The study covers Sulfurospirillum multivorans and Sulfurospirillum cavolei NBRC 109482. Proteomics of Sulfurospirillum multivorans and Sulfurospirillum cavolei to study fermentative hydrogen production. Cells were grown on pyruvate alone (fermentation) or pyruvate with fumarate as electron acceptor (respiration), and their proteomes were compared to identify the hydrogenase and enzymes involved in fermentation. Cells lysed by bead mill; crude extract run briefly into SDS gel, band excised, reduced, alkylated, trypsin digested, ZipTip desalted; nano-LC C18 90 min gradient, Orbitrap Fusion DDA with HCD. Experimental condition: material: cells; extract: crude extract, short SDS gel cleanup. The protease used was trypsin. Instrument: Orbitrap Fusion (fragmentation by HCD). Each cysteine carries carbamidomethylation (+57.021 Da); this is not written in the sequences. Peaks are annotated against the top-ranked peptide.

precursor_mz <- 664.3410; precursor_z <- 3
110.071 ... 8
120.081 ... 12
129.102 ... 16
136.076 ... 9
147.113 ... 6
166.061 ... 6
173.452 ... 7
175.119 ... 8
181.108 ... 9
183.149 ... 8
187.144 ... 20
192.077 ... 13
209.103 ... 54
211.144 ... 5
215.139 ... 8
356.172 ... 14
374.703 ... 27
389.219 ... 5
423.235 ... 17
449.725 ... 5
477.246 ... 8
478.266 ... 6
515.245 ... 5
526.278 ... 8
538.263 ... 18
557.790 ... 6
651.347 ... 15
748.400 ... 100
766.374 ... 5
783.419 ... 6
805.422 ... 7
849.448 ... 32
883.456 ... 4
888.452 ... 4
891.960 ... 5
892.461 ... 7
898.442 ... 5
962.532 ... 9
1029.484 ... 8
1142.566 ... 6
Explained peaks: y1 +R = 175.119; y3 +TF = 423.235; y4 +D = 538.263; y5 +L = 651.347; y6 +P = 748.400; y6 2+ = 374.703; y7 +T = 849.448; y8 +L = 962.532; y15 2+ = 891.960; b2 +AH = 209.103; b3 +F = 356.172; b5 +GL = 526.278; b7 +KE = 783.419; b8 +D = 898.442; b8 2+ = 449.725; b9 +M = 1029.484; b9 2+ = 515.245; b10 +L = 1142.566; a2 = 181.108; int PL-CO = 183.149; int LT-CO = 187.144; int PL = 211.144; int LT = 215.139; imm H = 110.071; imm F = 120.081; y15 2+ M+1 = 892.461
Peptide call: AHFGLKEDMLTPLDTFR, secure, 99%
Modifications: none
Calculated monoisotopic mass: 1989.9982 Da
Precursor mass error: +1.5 ppm
Share of listed intensity explained: 80%
Bonds covered: 12 of 16
Measured neutral mass: 1990.001 Da